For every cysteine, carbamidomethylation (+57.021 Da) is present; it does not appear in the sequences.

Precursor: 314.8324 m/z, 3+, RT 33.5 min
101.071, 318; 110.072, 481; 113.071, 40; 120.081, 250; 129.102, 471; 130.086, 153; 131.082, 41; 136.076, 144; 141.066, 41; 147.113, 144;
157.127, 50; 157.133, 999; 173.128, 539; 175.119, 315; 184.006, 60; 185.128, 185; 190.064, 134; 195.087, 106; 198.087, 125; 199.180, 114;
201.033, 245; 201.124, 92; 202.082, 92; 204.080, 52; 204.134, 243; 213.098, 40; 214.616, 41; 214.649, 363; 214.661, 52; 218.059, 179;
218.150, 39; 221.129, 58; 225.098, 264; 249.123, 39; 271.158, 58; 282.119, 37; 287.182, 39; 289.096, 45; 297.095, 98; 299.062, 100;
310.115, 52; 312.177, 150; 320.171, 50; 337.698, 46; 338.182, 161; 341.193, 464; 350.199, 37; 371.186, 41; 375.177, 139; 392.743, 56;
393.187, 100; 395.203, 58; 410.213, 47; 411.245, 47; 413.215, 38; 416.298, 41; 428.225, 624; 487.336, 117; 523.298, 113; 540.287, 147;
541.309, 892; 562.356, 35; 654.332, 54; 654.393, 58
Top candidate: GCAIISHGK (prob. 99%)
PTMs: only the fixed ones; Elemental formula: C39H67N13O12S; Matched intensity: 43%; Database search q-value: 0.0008; Neutral mass: 941.475 Da; Residues the ladder does not order: G1-C2
Explained peaks:
y1: 147.113
y2: 204.134
y3: 341.193
y4: 428.225
y4++: 214.616
y5: 541.309
y5++: 271.158
y6: 654.393
b2: 218.059
b3: 289.096
y1-H2O: 129.102
y1-NH3: 130.086
y4-H2O: 410.213
y5-H2O: 523.298
a2: 190.064
internal SHG: 282.119
internal ISH-H2O: 320.171
internal ISH: 338.182
internal ISHG: 395.203
imm(H): 110.072

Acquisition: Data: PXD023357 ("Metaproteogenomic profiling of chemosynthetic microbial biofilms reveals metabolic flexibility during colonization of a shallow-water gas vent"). Sample conditions: organism: microbial mat metagenome (Epsilon- and Gammaproteobacteria); material: filamentous microbial biofilm; setting: shallow-water marine gas vent, about 3 m depth; extract: total protein, Laemmli buffer and urea, in-gel trypsin digest; method: label-free nanoLC-MS/MS, C18, Q Exactive HF, data-dependent acquisition. Proteins were proteolysed with trypsin.